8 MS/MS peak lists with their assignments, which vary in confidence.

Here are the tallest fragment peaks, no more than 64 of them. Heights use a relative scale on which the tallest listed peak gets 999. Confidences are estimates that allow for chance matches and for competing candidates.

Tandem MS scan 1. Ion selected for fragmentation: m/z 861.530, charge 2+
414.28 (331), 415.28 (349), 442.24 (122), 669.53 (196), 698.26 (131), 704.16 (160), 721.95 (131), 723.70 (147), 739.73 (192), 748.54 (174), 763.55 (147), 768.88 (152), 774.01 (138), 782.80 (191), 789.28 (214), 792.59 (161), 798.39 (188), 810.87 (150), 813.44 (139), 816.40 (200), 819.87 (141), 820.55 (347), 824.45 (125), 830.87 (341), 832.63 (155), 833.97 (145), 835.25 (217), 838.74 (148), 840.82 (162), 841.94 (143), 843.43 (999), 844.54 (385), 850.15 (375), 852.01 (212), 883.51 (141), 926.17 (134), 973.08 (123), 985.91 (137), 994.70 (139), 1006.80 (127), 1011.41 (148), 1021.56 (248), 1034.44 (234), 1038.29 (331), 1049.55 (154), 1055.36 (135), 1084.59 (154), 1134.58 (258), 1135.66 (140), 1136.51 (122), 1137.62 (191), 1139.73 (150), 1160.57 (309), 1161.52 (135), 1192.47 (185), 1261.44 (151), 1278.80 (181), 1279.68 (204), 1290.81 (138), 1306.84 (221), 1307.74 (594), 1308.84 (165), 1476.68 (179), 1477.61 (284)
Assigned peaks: nothing assigned
Putative IDs: not identified

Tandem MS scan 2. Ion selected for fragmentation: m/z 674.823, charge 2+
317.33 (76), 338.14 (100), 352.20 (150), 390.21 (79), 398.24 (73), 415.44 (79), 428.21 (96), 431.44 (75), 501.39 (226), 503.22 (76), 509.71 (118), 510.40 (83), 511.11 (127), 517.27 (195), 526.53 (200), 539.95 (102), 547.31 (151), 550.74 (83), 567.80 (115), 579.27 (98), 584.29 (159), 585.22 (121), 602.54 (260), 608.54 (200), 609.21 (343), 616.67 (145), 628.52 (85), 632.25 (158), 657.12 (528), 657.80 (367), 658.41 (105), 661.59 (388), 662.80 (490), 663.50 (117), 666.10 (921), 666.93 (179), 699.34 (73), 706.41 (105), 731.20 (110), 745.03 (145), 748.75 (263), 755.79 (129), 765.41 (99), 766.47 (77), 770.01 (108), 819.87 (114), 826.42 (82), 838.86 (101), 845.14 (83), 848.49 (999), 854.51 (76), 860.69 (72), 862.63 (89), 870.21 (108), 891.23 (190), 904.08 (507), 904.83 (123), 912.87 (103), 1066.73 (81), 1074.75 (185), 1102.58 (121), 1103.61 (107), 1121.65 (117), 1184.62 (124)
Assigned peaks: nothing assigned
Putative IDs: not identified

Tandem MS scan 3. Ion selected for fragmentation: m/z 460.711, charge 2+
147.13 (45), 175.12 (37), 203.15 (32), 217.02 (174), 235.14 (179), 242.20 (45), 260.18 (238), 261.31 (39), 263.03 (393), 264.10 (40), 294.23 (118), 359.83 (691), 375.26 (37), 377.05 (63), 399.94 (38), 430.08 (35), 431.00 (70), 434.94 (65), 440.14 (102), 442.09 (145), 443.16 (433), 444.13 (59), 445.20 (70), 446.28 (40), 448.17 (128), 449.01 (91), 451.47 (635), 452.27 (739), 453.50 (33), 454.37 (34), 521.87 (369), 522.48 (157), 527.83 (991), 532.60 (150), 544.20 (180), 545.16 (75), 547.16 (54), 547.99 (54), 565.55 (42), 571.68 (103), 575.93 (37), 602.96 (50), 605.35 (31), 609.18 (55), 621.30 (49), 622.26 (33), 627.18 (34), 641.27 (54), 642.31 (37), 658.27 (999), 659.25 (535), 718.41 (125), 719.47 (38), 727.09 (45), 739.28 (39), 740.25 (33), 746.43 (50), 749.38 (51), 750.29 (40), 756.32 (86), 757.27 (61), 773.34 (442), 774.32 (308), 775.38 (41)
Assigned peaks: 147.13 is y1, 294.23 is y2, 544.20 is y4, 658.27 is y5, 773.34 is y6, 263.03 is b2, 377.05 is b3, 627.18 is b5, 440.14 is y3-NH3, 641.27 is y5-NH3, 609.18 is b5-H2O, 235.14 is a2, 756.32 is b6-H2O or y6-NH3, 451.47 is precursor-H2O++, 545.16 is y4 isotope, 659.25 is y5 isotope
Putative IDs: {"FDNSYFK": "70%"}

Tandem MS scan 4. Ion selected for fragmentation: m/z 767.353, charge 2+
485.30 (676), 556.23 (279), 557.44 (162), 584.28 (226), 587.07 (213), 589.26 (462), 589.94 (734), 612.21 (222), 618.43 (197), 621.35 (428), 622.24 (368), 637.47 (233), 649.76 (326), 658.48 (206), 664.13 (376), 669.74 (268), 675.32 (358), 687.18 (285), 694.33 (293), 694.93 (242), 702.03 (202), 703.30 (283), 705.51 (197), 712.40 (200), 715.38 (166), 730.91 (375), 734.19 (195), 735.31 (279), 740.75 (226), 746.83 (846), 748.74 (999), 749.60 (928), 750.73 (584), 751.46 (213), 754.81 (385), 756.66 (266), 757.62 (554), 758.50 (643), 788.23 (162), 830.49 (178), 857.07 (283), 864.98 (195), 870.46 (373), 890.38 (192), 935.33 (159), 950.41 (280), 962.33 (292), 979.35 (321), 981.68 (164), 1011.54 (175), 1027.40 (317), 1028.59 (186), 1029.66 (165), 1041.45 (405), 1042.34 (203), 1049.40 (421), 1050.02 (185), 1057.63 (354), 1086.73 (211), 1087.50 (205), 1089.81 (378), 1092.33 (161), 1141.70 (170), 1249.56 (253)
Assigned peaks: 584.28 is y4, 712.40 is y5, 870.46 is y7, 621.35 is y10++, 664.13 is b5, 751.46 is b6, 950.41 is b8, 694.33 is y5-H2O, 734.19 is b6-NH3, 758.50 is precursor-H2O++
Putative IDs: {"YEQDQSAQFYVR": "70%"}

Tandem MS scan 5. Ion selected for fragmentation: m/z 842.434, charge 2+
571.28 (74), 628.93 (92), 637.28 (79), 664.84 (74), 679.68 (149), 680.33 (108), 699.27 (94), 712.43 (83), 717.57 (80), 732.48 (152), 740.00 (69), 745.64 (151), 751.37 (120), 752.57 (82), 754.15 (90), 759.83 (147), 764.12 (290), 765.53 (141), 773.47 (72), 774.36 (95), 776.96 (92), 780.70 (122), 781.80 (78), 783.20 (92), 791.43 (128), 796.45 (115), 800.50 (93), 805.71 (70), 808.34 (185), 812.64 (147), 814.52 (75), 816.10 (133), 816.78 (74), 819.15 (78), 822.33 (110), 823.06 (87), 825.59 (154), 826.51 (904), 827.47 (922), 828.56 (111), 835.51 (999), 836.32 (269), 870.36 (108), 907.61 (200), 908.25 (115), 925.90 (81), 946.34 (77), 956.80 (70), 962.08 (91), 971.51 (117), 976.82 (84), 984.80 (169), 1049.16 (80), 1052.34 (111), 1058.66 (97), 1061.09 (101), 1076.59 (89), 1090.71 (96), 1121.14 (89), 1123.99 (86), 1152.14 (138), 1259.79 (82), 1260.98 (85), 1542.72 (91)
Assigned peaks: nothing assigned
Putative IDs: unassigned

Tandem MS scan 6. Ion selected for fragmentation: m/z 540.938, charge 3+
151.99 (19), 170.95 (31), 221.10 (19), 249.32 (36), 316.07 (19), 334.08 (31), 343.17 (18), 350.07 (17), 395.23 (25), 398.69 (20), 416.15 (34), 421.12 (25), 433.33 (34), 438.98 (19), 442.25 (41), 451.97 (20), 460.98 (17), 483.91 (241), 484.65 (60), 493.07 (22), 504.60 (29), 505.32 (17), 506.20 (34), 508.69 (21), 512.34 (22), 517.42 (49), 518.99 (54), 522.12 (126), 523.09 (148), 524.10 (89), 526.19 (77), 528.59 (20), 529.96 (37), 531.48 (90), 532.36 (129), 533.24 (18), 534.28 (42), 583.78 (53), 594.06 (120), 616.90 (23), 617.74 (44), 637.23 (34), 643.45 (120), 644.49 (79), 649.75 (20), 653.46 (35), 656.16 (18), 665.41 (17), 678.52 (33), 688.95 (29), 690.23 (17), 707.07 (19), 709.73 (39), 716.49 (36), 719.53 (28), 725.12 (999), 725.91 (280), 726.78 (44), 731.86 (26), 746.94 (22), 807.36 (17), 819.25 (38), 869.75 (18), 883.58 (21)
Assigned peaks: nothing assigned
Putative IDs: unknown

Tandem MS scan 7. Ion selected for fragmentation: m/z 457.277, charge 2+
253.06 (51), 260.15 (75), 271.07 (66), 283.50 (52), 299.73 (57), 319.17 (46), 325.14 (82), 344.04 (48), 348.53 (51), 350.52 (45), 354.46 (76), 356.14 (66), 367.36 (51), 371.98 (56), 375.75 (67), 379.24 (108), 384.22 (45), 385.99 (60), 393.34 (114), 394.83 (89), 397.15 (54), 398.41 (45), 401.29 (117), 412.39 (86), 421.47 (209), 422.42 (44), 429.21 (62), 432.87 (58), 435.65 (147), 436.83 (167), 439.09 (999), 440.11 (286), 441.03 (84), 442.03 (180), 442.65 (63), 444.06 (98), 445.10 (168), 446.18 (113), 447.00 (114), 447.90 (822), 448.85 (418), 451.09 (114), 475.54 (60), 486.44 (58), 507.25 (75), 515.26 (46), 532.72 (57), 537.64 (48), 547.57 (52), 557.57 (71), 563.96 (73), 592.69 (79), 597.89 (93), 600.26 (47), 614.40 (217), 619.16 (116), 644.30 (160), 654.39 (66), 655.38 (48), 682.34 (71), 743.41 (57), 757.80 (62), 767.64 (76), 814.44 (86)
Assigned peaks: 260.15 is y2, 614.40 is y5, 743.41 is y6, 401.29 is b4, 654.39 is b6, 447.90 is precursor-H2O++
Putative IDs: {"LGETRPIK": "55%"}

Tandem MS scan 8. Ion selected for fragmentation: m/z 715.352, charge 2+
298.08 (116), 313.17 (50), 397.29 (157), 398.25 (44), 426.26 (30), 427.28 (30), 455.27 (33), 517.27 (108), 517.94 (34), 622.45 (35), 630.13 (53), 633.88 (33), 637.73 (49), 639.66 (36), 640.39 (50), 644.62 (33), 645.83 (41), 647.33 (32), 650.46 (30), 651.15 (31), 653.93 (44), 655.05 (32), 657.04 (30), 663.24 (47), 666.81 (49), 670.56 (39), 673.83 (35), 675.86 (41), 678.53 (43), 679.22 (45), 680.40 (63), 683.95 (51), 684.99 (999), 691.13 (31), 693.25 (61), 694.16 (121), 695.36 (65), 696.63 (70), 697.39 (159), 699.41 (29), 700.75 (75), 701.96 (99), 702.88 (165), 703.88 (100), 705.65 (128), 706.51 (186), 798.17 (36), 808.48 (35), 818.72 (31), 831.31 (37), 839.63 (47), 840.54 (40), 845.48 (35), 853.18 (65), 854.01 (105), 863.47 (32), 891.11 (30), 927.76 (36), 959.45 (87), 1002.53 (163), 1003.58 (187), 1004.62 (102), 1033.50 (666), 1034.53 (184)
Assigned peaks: nothing assigned
Putative IDs: unidentified

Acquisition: The biological source of the sample is Ceratopteris richardii. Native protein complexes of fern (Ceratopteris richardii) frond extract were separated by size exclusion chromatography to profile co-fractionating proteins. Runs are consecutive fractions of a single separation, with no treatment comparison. The peptides result from digestion with trypsin. Instrument for these spectra: Orbitrap Fusion. Fragment tolerance: 0.5 m/z.